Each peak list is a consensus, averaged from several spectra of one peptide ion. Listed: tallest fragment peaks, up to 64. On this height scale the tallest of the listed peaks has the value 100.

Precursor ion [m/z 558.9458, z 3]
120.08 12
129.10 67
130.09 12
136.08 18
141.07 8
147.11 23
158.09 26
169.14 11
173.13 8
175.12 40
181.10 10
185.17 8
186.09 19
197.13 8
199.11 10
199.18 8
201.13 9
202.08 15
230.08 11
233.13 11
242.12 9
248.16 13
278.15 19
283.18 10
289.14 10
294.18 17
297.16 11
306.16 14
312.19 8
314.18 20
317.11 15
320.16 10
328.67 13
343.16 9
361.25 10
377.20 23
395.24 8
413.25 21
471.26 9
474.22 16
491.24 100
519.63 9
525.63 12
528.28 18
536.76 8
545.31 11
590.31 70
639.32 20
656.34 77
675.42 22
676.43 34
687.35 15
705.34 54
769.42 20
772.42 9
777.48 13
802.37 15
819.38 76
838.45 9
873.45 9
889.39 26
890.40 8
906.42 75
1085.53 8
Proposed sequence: NAKVDQLSNDVNAMR (confident, 99%)
Modified residues: none | Calculated mass: 1673.8155 Da | Share of listed intensity explained: 62% | Organism: Escherichia coli | Order not shown by the fragments: N1-A2, K3-D5
Assignments: 175.12 is y1, 306.16 is y2, 377.20 is y3, 491.24 is y4, 590.31 is y5, 705.34 is y6, 819.38 is y7, 906.42 is y8, 186.09 is b2, 528.28 is b5, 656.34 is b6, 328.67 is b6²⁺, 769.42 is b7, 1085.53 is b10, 289.14 is y2-NH3, 474.22 is y4-NH3, 889.39 is y8-NH3, 297.16 is b3-NH3, 639.32 is b6-NH3, 320.16 is b6-NH3²⁺, 838.45 is b8-H2O, 158.09 is a2, 173.13 is int LS-CO, 201.13 is int LS, 202.08 is int SN, 230.08 is int ND, 317.11 is int SND, 343.16 is int VDQ, 471.26 is int KVDQ, 890.40 is y8-NH3 iso1

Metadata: Material from Escherichia coli was analysed. Fragmentation by HCD.